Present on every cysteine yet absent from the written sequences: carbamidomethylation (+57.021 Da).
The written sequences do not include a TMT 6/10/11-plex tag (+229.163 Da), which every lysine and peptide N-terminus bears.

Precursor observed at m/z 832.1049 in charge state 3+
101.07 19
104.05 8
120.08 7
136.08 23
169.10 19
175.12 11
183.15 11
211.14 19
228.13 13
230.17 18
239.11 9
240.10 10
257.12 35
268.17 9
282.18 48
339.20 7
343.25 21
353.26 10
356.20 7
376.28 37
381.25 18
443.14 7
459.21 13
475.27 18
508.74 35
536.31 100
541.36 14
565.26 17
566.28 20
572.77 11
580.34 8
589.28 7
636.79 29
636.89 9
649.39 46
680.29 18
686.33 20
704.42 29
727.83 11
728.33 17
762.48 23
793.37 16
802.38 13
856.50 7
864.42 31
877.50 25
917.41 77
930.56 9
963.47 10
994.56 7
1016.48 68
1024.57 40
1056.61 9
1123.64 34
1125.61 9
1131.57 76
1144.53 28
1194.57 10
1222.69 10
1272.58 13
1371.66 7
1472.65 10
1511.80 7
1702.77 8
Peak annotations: 376.28 y1 +K, 536.31 y2 +C, 649.39 y3 +I, 762.48 y4 +L, 877.50 y5 +D, 1024.57 y6 +F, 1123.64 y7 +V, 475.27 b3 +ASS, 802.38 b6 +PDD, 917.41 b7 +D, 1016.48 b8 +V, 1144.53 b9 +Q, 1272.58 b10 +Q, 1371.66 b11 +V, 228.13 VQ internal, 257.12 QQ internal, 356.20 VQQ internal, 443.14 PDDD internal, 101.07 immonium Q, 120.08 immonium F, 230.17 tag ion
Proposed sequence: ASSPDDDVQQVVFDLICK (confidence 99%)
Mods: only the fixed ones | Molecular formula: C103[13C]8H178N24[15N]2O36S | Calculated mass: 2493.2827 Da | Share of listed intensity explained: 47% | Cleavages seen: 13 of 17 | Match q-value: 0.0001 | Neutral mass: 2493.293 Da | Order not fixed by the main ion series: A1-S3, P4-D6

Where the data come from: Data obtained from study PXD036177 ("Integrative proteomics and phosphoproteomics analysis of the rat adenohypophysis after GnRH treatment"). The sample was obtained from Rattus norvegicus. The sample: material: adenohypophysis; multiplexed conditions: negative control and GnRH (gonadorelin) treated. Proteins were digested with trypsin. MS/MS on Q Exactive HF, fragmentation by HCD.